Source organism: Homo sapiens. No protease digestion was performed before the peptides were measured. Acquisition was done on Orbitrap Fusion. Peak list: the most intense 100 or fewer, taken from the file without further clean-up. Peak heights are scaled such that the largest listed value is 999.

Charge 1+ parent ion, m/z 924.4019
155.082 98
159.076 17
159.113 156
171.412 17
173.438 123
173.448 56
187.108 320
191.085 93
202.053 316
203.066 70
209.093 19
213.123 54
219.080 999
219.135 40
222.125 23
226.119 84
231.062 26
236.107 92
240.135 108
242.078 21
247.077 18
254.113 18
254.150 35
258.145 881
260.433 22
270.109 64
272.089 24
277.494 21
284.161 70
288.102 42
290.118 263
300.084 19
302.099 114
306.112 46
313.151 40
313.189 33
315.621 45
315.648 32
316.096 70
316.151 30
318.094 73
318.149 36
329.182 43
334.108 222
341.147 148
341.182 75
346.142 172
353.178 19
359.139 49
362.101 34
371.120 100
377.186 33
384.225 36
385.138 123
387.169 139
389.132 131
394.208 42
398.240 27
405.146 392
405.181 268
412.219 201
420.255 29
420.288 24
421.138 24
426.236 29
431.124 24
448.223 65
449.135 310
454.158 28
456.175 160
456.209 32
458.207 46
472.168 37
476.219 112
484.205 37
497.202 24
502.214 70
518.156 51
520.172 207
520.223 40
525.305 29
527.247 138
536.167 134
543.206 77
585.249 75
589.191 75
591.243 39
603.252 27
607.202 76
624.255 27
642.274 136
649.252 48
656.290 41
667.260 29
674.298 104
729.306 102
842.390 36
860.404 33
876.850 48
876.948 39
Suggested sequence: SVAM[+15.9949]ADDSL (99%)
PTMs: oxidation on M4
Molecular formula: C36H61N9O17S
Calculated mass: 923.3906 Da
Explained intensity: 48%
Backbone bonds with an ion: 6 of 8
Protein: HEAT repeat-containing protein 1 (HEATR1, Q9H583)
Species: Homo sapiens
Measured neutral mass: 923.395 Da
Assigned peaks: {"258.145": "b3", "405.146": "int. AM[+15.9949]AD", "187.108": "b2", "449.135": "int. M[+15.9949]ADD", "405.181": "b4", "290.118": "int. AM[+15.9949]A", "334.108": "int. M[+15.9949]AD", "412.219": "b5-CH4SO", "159.113": "a2", "387.169": "b4-H2O", "527.247": "b6-CH4SO", "642.274": "b7-CH4SO", "389.132": "int. ADDS", "302.099": "int. ADD", "476.219": "b5", "674.298": "y7-CH4SO", "729.306": "b8-CH4SO", "341.182": "b4-CH4SO", "318.094": "int. DDS", "502.214": "y5-H2O", "448.223": "a5", "649.252": "y6-H2O", "458.207": "b5-H2O", "219.135": "y2", "520.223": "y5", "591.243": "b6", "318.149": "int. VAM[+15.9949]", "377.186": "a4", "860.404": "parent-CH4SO", "316.151": "y3-H2O", "667.260": "y6", "300.084": "int. DDS-H2O"}